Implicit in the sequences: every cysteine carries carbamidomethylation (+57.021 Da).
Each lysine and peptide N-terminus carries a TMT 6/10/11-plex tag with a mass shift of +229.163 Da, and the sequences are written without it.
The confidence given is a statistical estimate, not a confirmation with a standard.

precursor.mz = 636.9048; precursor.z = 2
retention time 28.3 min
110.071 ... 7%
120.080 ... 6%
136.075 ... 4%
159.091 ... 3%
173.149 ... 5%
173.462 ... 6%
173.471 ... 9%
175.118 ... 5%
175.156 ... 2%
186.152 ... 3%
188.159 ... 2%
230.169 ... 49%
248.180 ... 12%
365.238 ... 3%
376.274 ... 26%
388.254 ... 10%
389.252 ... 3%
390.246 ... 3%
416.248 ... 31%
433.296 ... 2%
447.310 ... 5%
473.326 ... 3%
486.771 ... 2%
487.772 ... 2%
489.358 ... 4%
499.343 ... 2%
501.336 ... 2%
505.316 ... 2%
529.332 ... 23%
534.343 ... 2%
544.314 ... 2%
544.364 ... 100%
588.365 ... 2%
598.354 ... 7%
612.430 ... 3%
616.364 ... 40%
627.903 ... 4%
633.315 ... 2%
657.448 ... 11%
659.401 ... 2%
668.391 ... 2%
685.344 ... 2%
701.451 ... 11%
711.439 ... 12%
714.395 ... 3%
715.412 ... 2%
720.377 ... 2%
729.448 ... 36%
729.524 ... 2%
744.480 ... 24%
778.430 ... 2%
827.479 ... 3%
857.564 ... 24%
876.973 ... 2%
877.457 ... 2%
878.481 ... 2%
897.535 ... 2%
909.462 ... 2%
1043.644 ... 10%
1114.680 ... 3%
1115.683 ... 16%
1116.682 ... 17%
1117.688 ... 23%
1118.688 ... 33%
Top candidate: WLSIPAK (secure, 99%)
Elemental formula: C56[13C]8H103N11[15N]2O13
Calculated monoisotopic mass: 1271.8007 Da
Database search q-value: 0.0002
Neutral mass: 1271.795 Da
Fragment annotation: 376.27 = y1, 447.31 = y2, 544.36 = y3, 657.45 = y4, 744.48 = y5, 857.56 = y6, 416.25 = b1, 529.33 = b2, 616.36 = b3, 729.45 = b4, 897.54 = b6, 598.35 = b3-H2O, 711.44 = b4-H2O, 388.25 = a1, 501.34 = a2, 588.37 = a3, 701.45 = a4, 627.90 = parent-H2O(2+), 159.09 = imm. W, 230.17 = whole tag

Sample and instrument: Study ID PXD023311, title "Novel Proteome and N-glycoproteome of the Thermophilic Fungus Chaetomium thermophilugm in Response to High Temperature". The sample originates from Thermochaetoides thermophila. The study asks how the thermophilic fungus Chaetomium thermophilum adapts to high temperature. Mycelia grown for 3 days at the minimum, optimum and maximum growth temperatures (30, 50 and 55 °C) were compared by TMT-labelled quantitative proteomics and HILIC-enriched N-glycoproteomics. The sample: strain: CGMCC 3.17990; material: mycelium; medium: CCM medium; time: 3 days growth; temperature: 30, 50 and 55 °C mixed in one TMT set; fraction: 14. Protein cleavage by trypsin. Spectra from Q Exactive Plus, fragmentation method HCD.